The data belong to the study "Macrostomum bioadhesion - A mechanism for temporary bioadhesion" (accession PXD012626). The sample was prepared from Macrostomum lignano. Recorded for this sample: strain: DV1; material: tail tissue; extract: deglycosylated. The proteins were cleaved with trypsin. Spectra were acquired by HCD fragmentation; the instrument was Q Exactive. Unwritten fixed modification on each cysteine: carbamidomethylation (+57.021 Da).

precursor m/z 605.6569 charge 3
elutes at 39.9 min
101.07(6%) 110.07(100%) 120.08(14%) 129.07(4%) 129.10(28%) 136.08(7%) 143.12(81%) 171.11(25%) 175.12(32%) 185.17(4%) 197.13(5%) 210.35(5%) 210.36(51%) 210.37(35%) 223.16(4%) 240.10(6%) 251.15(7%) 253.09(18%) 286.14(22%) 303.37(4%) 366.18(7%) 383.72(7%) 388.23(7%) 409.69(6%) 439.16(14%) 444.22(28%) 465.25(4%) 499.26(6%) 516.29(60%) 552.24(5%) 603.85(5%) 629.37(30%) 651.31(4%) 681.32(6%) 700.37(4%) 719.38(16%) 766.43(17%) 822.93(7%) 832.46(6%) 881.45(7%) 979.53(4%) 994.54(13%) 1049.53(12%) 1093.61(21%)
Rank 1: GLDADHLVIDHIQVNR
Conf.: 0.99
Calculated monoisotopic mass: 1813.9435 Da
Mass error: +3.0 ppm
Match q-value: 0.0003
Residues whose order the peaks leave open: G1-L2, A4-H6, V14-N15
Interpreted peaks:
101.07  immonium Q
110.07  immonium H
143.12  a2
171.11  b2
175.12  y1
223.16  internal HL-CO
251.15  internal HL
253.09  internal DH
286.14  b3
366.18  internal DHL
383.72  y6^2
388.23  y3
439.16  internal DADH
499.26  y4-NH3
516.29  y4
603.85  y10^2
629.37  y5
766.43  y6
822.93  y14^2
881.45  y7
994.54  y8
1049.53  b10
1093.61  y9